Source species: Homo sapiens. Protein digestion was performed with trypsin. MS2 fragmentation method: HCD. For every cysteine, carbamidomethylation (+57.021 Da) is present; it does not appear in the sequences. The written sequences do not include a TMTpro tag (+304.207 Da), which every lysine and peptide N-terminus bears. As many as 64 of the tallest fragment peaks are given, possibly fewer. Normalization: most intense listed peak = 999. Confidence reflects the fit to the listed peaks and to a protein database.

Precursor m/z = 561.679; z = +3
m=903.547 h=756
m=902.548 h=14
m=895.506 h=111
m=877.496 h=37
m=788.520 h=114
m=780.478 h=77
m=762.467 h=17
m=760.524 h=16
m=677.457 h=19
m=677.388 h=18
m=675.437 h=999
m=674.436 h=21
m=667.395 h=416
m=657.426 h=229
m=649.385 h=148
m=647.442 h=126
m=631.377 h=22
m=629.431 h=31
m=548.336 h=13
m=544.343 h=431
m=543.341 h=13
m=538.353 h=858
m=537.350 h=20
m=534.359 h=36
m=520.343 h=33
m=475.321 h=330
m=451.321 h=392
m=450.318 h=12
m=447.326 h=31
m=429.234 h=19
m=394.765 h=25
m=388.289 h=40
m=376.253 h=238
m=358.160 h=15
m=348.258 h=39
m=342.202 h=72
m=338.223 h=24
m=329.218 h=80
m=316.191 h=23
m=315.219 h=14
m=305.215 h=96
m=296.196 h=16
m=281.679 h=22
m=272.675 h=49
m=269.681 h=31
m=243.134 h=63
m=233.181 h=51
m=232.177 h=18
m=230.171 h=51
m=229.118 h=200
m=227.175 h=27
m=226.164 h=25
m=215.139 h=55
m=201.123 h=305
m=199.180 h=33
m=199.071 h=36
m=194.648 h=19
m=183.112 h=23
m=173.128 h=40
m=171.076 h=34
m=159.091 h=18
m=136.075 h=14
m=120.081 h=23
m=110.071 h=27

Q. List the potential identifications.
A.
  AVSLIDLESK	0.99

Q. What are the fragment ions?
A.
- internal SL-CO, 173.128
- internal SL-H2O, 183.112
- internal LI-CO, 199.180
- internal SL, 201.123
- internal LE-CO, 215.139
- y1^2, 226.164
- internal LI, 227.175
- internal ID, 229.118
- internal LE, 243.134
- y2^2, 269.681
- intact tag, 305.215
- internal LID, 342.202
- a1, 348.258
- internal DLE, 358.160
- b1, 376.253
- internal SLID, 429.234
- a2, 447.326
- y1, 451.321
- b2, 475.321
- y2-H2O, 520.343
- a3, 534.359
- y2, 538.353
- b3-H2O, 544.343
- a4, 647.442
- y3-H2O, 649.385
- b4-H2O, 657.426
- y3, 667.395
- b4, 675.437
- a5, 760.524
- y4-H2O, 762.467
- y4, 780.478
- b5, 788.520
- y5-H2O, 877.496
- y5, 895.506
- b6, 903.547

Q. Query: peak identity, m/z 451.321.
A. Ion y1 is the peak at m/z 451.321: the last residue (K), charge 1+.